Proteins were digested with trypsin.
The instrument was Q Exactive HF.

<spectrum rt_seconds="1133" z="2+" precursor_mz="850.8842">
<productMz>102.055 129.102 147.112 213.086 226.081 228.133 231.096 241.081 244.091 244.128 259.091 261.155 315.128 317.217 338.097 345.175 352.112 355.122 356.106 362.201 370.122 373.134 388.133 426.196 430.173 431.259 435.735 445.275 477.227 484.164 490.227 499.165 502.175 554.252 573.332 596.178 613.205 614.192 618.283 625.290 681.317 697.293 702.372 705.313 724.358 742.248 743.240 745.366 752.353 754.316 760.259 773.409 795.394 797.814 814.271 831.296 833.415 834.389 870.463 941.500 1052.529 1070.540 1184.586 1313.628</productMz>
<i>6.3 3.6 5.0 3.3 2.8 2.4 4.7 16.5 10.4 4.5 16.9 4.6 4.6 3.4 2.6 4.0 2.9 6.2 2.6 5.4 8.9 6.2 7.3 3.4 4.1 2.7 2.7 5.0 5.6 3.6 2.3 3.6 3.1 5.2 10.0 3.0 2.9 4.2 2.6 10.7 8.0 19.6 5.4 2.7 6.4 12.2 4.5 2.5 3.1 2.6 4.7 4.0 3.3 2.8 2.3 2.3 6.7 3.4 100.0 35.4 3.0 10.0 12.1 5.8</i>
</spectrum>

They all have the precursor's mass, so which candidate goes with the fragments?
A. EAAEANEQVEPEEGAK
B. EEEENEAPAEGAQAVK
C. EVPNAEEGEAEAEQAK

Answer: B, EEEENEAPAEGAQAVK.

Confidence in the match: very strong
Labelled peaks:
102.055	a1
129.102	y1-H2O
147.112	y1
226.081	internal EN-H2O
231.096	a2
241.081	b2-H2O
244.091	internal EN
259.091	b2
315.128	internal NEA
317.217	y3
355.122	internal EEN-H2O
370.122	b3-H2O
373.134	internal EEN
388.133	b3
426.196	internal PAEGA
435.735	y9++
445.275	y4
499.165	b4-H2O
502.175	internal EEEN
554.252	internal PAEGAQ
573.332	y6
613.205	b5-H2O
614.192	b5-NH3
702.372	y7
742.248	b6-H2O
760.259	b6
773.409	y8
814.271	b7-NH3
831.296	b7
870.463	y9
941.500	y10
1052.529	y11-H2O
1070.540	y11
1184.586	y12
1313.628	y13